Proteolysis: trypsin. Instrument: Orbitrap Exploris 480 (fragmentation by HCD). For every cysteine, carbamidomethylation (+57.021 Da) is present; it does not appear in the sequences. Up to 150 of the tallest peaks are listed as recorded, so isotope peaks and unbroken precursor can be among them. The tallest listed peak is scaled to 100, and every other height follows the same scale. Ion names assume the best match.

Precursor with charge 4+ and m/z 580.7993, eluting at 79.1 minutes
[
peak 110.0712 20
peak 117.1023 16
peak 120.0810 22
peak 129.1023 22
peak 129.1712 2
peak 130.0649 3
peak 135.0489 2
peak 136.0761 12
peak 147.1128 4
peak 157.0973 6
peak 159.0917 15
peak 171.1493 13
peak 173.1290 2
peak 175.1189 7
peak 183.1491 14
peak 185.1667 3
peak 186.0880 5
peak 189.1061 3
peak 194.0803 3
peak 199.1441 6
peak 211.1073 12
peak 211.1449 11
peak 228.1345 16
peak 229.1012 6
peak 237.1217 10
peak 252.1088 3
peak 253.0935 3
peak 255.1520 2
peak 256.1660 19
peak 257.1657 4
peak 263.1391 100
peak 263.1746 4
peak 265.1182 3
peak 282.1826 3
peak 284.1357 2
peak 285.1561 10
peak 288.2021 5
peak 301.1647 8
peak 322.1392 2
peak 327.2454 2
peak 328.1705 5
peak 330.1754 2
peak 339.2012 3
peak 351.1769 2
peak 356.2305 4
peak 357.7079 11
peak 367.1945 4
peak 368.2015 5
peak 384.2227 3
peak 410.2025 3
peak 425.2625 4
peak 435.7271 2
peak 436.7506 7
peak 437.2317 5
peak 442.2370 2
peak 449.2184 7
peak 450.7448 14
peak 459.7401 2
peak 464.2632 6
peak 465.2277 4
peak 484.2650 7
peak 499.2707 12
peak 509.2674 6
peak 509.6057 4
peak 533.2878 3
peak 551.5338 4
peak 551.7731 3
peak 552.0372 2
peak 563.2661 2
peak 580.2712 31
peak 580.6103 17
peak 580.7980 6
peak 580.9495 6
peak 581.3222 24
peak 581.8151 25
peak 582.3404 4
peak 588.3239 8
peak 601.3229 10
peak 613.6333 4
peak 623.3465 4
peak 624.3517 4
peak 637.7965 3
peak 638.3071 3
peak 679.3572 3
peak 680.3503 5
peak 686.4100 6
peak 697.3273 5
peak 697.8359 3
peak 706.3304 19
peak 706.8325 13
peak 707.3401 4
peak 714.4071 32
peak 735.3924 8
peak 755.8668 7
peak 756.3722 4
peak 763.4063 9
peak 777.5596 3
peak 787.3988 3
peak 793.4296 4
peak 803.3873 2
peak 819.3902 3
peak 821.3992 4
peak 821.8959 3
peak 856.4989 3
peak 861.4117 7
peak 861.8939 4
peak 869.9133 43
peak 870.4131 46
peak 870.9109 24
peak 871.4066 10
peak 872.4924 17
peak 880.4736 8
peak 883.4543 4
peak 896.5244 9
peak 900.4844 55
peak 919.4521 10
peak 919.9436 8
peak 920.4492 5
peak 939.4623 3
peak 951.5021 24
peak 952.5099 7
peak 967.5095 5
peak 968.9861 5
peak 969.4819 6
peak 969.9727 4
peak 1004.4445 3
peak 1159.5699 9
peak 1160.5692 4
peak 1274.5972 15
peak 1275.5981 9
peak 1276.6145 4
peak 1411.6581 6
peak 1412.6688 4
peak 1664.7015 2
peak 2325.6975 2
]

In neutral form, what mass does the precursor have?
M = (m/z − 1.00728) × 4 = 2319.168 Da.

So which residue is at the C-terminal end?
The residue is arginine (R).

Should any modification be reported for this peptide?
Yes, it has deamidation on N11.

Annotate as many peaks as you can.
870.4131 = y14++ M+1; 869.9133 = y14++; 870.9109 = y14++ M+2; 120.0810 = Imm-F; 110.0712 = Imm-H; 706.3304 = y11++; 256.1660 = internal GVV; 228.1345 = b2; 1274.5972 = y10; 706.8325 = y11++ M+1; 136.0761 = Imm-Y; 211.1073 = b2-NH3; 285.1561 = b3; 871.4066 = y14++ M+3; 919.4521 = y15++; 1275.5981 = y10 M+1; 1159.5699 = y9; 588.3239 = y4; 735.3924 = y5; 755.8668 = y12++; 175.1189 = y1; 580.7980 = precursor++++; 969.4819 = y16++ M+1; 1411.6581 = y11; 968.9861 = y16++; 368.2015 = y5++; 328.1705 = internal VPM; 288.2021 = y2; 756.3722 = y12++ M+1; 425.2625 = y3; 1160.5692 = y9 M+1; 707.3401 = y11++ M+2; 1412.6688 = y11 M+1; 465.2277 = internal PMVH; 356.2305 = a4; 367.1945 = b4-NH3; 793.4296 = b8-NH3; 939.4623 = b17-H2O++; 551.7731 = y8++; 637.7965 = y10++; 384.2227 = b4

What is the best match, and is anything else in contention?
VQGVVVPMVHN(+0.98)GYGFFYHIR
Probability: 0.99

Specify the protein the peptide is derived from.
Peroxisomal carnitine O-octanoyltransferase (Crot, Q9DC50), residues 551 to 570.

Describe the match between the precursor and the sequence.
The calculated value is m/z 580.7978, and the resulting error is +2.5 ppm.

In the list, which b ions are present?
b2, b3 and b4.